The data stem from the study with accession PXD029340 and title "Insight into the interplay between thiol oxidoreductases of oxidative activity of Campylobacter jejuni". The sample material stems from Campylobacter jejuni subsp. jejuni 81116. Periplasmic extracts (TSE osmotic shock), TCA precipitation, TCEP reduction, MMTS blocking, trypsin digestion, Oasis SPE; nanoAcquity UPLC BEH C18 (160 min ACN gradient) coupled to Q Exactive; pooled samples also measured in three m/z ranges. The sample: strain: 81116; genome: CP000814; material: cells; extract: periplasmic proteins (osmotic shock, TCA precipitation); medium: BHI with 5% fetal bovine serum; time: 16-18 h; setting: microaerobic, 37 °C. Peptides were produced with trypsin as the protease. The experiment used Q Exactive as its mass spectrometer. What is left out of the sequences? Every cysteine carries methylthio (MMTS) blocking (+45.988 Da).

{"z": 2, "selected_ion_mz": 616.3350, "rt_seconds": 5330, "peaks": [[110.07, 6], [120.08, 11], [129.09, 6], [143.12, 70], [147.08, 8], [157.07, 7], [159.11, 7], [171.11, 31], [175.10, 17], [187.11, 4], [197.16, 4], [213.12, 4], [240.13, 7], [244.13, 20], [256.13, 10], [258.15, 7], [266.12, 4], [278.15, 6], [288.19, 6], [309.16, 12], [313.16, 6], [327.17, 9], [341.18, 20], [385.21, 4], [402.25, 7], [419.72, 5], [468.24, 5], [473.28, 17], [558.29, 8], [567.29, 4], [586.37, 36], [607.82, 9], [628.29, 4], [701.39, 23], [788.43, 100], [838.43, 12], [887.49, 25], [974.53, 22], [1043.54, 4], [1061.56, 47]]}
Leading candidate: GISSVSDIANLR
Probability: 99%
Could also be: nothing close
Chemical formula: C51H90N16O19 | Explained intensity: 70% | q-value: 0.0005 | Neutral mass: 1230.655 Da
Peak assignments: y3 at 402.25 | y4 at 473.28 | y5 at 586.37 | y6 at 701.39 | y7 at 788.43 | y8 at 887.49 | y9 at 974.53 | y10 at 1061.56 | b2 at 171.11 | b3 at 258.15 | y10-H2O at 1043.54 | b3-H2O at 240.13 | b4-H2O at 327.17 | b7-H2O at 628.29 | a2 at 143.12 | precursor-NH3^2 at 607.82 | SV-CO internal at 159.11 | SV internal at 187.11